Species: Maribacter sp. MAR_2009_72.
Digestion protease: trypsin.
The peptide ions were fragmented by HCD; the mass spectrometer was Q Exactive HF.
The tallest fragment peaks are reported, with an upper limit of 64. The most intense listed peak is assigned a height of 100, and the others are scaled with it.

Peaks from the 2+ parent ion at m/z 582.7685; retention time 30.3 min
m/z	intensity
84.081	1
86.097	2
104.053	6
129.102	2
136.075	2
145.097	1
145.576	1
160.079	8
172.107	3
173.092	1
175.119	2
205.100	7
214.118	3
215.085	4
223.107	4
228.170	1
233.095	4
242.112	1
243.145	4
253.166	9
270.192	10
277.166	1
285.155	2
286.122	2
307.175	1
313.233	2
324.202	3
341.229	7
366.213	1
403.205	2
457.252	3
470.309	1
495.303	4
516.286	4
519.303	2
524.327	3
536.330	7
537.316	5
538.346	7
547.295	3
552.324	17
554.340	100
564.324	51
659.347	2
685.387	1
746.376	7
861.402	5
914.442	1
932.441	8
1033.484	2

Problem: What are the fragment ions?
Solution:
  86.097 L/I immonium
  104.053 M immonium
  175.119 y1
  205.100 a2
  215.085 b2-H2O
  233.095 b2
  286.122 b3-H2O
  403.205 y3
  516.286 y4
  659.347 y5
  746.376 y6
  861.402 y7
  914.442 y8-H2O
  932.441 y8
  1033.484 y9

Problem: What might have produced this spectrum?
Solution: MTADSE[Methyl]LNNR, 90%

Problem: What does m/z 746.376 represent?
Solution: The ion y6 gives the peak at m/z 746.376; it corresponds to the last 6 residues (SELNNR), charge 1+.